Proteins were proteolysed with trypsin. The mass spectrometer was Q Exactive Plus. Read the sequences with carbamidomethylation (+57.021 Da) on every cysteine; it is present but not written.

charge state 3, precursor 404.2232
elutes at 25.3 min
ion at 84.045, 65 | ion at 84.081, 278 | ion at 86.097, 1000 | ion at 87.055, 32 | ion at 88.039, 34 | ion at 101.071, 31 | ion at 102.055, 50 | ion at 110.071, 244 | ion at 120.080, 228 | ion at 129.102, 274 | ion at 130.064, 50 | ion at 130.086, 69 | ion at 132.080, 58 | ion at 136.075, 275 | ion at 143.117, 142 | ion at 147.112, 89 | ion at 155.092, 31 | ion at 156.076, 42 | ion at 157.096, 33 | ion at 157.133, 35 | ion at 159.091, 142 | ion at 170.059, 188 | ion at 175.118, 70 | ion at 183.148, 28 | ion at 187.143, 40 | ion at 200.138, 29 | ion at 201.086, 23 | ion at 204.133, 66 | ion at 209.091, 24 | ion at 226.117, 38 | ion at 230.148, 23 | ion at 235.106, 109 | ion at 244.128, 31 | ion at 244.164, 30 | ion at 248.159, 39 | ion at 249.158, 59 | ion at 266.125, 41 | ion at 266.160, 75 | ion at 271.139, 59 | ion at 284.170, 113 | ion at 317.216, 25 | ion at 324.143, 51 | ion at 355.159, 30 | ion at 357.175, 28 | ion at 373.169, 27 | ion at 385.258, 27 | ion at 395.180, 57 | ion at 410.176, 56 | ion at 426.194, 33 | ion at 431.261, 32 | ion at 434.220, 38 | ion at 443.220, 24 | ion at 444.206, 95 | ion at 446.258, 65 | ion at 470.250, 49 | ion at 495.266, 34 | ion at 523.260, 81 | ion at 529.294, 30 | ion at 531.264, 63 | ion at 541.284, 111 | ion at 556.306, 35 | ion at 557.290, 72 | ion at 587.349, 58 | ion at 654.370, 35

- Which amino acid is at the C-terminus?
  K (lysine).

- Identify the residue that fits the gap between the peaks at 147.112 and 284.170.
  gap=137.058; residue=histidine (H); residue mass=137.059

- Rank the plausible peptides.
  DKEAIIAWHK, 99%

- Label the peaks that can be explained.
  imm. E-H2O	84.045
imm. K-NH3	84.081
imm. L/I	86.097
a1	88.039
imm. E	102.055
imm. H	110.071
y1-H2O	129.102
y1-NH3	130.086
y1	147.112
imm. W	159.091
internal-EA	201.086
b2-H2O	226.117
b2	244.128
y2-H2O	266.160
y2	284.170
internal-WH	324.143
b3-H2O	355.159
b3	373.169
internal-AWH	395.180
b4-H2O	426.194
b4	444.206
y3	470.250
a5	529.294
y4	541.284
b5	557.290
y5	654.370

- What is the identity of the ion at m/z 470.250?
  The ion at m/z 470.250 is y3, corresponding to the last 3 residues (WHK), charge 1+.

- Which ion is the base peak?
  You are looking at imm. L/I at m/z 86.097, which corresponds to the immonium ion of leucine or isoleucine.

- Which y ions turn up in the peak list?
  y1, y2, y3, y4 and y5.

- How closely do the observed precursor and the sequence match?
  Computed m/z 404.2241, giving -2.3 ppm error.